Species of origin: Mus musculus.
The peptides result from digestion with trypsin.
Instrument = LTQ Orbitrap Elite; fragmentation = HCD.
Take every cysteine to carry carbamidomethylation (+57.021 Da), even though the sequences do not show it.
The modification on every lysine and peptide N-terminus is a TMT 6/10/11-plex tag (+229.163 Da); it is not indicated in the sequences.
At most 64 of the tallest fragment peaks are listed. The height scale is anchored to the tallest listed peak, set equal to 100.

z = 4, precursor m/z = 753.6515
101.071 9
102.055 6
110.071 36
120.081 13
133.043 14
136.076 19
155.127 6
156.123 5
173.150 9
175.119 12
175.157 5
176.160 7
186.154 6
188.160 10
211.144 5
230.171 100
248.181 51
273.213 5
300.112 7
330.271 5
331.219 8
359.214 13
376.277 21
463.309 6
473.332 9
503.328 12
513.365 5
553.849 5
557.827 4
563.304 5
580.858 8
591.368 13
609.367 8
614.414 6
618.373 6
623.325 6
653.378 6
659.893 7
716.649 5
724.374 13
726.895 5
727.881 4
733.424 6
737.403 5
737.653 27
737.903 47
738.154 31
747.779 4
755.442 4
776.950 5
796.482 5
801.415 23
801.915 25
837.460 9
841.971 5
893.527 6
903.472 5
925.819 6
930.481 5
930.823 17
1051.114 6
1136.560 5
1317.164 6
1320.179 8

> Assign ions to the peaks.
y1 at 376.277; y2 at 463.309; y4 at 591.368; y6++ at 503.328; y7++ at 553.849; y8++ at 618.373; b1 at 359.214; b3 at 623.325; b4 at 724.374; b5 at 837.460; y8-H2O++ at 609.367; b7-NH3 at 1136.560; a1 at 331.219; parent-CH4SO++++ at 737.653; imm(E) at 102.055; imm(F) at 120.081; imm(C(cam)) at 133.043; imm(Y) at 136.076; cleaved tag at 230.171; parent-CH4SO++++ iso1 at 737.903; parent-CH4SO++++ iso2 at 738.154

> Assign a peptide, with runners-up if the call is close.
#1 EYTTICRLESFM[Oxidation]ETGKGASK [high, 99%]

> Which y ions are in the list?
y1, y2, y4, y6, y7 and y8.

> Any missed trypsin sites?
The peptide has 2, after R7 and K16.

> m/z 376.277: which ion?
The peak at m/z 376.277 comes from y1, that is, the last residue (K), charge 1+.